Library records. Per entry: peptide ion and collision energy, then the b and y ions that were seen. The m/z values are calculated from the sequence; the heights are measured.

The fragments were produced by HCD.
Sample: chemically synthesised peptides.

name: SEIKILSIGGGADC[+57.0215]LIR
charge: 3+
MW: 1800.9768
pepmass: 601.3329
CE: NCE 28
175.119|31.0 y1
217.082|25.9 b2
281.163|3.8 y4^2
288.203|21.7 y2
330.166|5.5 b3
338.676|10.4 y5^2
342.718|0.4 b6^2
374.195|11.3 y6^2
386.234|3.7 b7^2
401.287|15.7 y3
402.705|11.5 y7^2
431.216|13.1 y8^2
442.776|0.4 b8^2
458.261|4.3 b4
459.727|19.4 y9^2
471.287|3.3 b9^2
499.798|2.6 b10^2
516.269|4.9 y10^2
528.308|3.4 b11^2
559.785|0.4 y11^2
561.318|42.4 y4
571.345|11.4 b5
676.345|81.4 y5
684.429|16.0 b6
736.916|6.6 y14^2
747.382|23.7 y6
771.461|49.3 b7
793.458|11.5 y15^2
804.403|28.7 y7
861.425|44.8 y8
884.545|11.5 b8
918.446|100.0 y9
941.567|4.3 b9
998.588|2.8 b10
1031.530|2.5 y10
1055.609|2.8 b11
1118.562|2.6 y11
1231.646|0.7 y12
1241.674|0.5 b13
$$$$

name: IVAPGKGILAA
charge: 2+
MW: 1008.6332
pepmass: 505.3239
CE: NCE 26
161.092|12.8 y2
213.160|84.7 b2
274.176|1.6 y3
283.687|0.3 b6^2
284.197|28.5 b3
363.729|27.4 y8^2
368.739|0.4 b8^2
381.250|0.3 b4
399.248|26.4 y9^2
425.281|2.0 b9^2
444.282|0.2 y5
448.782|0.9 y10^2
460.800|1.5 b10^2
566.366|12.7 b6
572.377|1.2 y6
623.388|0.9 b7
629.398|6.8 y7
726.451|85.7 y8
736.472|5.5 b8
797.488|100.0 y9
849.556|5.8 b9
896.556|8.0 y10
920.593|0.9 b10
$$$$

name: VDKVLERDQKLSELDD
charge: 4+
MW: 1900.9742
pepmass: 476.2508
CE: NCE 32
134.045|100.0 y1
215.103|11.5 b2
249.072|23.1 y2
343.198|9.8 b3
442.266|16.6 b4
471.268|10.3 b12^3
478.264|5.6 b8^2
514.282|12.3 b13^3
542.293|6.8 b9^2
551.977|10.8 b14^3
563.300|3.0 y14^3
590.320|27.1 b15^3
606.341|7.5 b10^2
662.883|11.2 b11^2
706.399|11.4 b12^2
770.920|14.1 b13^2
955.521|4.0 b8
$$$$

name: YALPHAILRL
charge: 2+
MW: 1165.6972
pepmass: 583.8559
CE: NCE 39
132.102|0.9 y1
235.108|81.2 b2
288.203|7.3 y2
348.192|3.8 b3
361.737|90.5 y6^2
401.287|12.2 y3
410.264|37.1 y7^2
445.245|0.9 b4
466.806|1.4 y8^2
514.371|25.7 y4
582.303|0.7 b5
585.408|87.8 y5
653.341|0.8 b6
722.467|36.8 y6
819.520|100.0 y7
932.604|7.7 y8
1003.641|4.3 y9
$$$$

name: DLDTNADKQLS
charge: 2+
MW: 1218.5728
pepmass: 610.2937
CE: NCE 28
106.050|16.7 y1
219.134|46.6 y2
229.118|75.7 b2
344.145|40.6 b3
347.193|4.6 y3
388.201|1.3 y7^2
437.201|3.2 b8^2
438.725|1.6 y8^2
445.193|22.7 b4
475.287|10.7 y4
501.230|23.9 b9^2
552.780|0.8 y10^2
557.772|13.0 b10^2
559.236|5.6 b5
590.314|21.3 y5
630.273|13.7 b6
661.352|24.4 y6
745.300|9.6 b7
775.394|25.7 y7
873.395|23.2 b8
876.442|25.7 y8
991.469|41.2 y9
1001.453|100.0 b9
1114.537|7.0 b10
$$$$